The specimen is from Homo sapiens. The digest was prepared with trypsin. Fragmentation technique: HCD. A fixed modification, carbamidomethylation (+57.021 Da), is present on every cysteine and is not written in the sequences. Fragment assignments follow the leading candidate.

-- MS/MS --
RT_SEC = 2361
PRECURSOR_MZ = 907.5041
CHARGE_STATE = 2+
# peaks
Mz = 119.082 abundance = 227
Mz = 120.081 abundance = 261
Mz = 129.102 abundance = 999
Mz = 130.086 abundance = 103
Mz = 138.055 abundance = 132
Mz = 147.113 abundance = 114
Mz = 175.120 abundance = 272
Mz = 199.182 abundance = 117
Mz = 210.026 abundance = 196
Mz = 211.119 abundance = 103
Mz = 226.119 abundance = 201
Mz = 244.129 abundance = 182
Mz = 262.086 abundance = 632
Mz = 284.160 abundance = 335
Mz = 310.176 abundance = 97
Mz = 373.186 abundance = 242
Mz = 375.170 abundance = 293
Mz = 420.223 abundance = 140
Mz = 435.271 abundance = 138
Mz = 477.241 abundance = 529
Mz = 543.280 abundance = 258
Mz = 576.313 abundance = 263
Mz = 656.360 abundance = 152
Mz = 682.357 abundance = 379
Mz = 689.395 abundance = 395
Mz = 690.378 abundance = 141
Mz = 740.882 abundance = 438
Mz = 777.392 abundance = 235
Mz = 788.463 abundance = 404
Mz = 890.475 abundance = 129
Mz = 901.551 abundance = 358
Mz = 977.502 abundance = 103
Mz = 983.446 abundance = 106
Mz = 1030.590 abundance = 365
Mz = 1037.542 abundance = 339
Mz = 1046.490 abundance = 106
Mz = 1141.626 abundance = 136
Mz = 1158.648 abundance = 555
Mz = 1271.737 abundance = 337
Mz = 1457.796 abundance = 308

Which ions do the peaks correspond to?
175.120 y1 +R; 420.223 y4 +GST; 477.241 y5 +G; 576.313 y6 +V; 689.395 y7 +L; 788.463 y8 +V; 901.551 y9 +I; 1030.590 y10 +E; 1158.648 y11 +Q; 1271.737 y12 +I; 1457.796 y14 +GQ(deam); 543.280 b5; 656.360 b6 +I; 1141.626 y11-NH3; 244.129 int DK

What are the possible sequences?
{"LDKGQ(deam)IQEIVLVGGSTR": "confident"}

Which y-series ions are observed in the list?
y1, y4, y5, y6, y7, y8, y9, y10, y11, y12 and y14.

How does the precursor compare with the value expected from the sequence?
The calculated value is m/z 907.5045, and the resulting error is -0.5 ppm.